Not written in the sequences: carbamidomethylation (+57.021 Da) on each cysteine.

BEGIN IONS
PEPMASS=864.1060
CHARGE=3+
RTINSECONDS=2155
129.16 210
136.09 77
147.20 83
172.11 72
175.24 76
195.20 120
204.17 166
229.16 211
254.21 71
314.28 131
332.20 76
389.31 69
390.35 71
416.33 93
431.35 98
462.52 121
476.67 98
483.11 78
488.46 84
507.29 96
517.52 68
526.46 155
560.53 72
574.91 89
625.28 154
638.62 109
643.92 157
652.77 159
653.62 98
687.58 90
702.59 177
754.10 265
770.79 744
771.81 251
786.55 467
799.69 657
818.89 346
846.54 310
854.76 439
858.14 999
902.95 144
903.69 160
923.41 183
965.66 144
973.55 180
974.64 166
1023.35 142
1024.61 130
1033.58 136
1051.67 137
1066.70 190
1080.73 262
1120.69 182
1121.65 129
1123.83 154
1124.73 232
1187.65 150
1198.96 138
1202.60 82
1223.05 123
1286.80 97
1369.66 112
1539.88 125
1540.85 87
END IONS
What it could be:
1) HGHVDYDKVPGVVYTHPEVASVGK | near certain
Mass error: -0.5 ppm | Explained intensity: 63% | Bond coverage: 17 of 23 | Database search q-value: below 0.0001 | Neutral mass: 2589.296 Da
Peak labels: 129.16 = y1-18, 136.09 = Y immonium, 147.20 = y1, 195.20 = b2, 204.17 = y2, 314.28 = b3-18, 332.20 = b3, 390.35 = y4, 431.35 = b4, 476.67 = b8^2+, 526.46 = b9^2+, 560.53 = y6, 574.91 = b10^2+, 643.92 = y12^2+ or b12-18^2+, 652.77 = b12^2+, 702.59 = b13^2+, 754.10 = y21^3+, 770.79 = y15^2+, 786.55 = y8, 799.69 = y22^3+, 818.89 = y23^3+, 858.14 = parent-18^3+, 902.95 = b16^2+, 923.41 = y9, 1023.35 = y19^2+, 1024.61 = y10, 1033.58 = b9-18, 1051.67 = b9, 1080.73 = y20^2+, 1187.65 = y11, 1198.96 = y22^2+, 1223.05 = b23^2+, 1286.80 = y12, 1539.88 = y15, 1540.85 = y15 isotope

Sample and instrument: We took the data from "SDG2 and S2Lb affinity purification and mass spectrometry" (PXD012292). Species sampled: Arabidopsis thaliana. Sample details: material: seedlings; time: 10 days old. The digestion used trypsin. The mass spectrometer used for acquisition was Orbitrap Fusion. Fragment masses are of low resolution, good to about 0.5 m/z.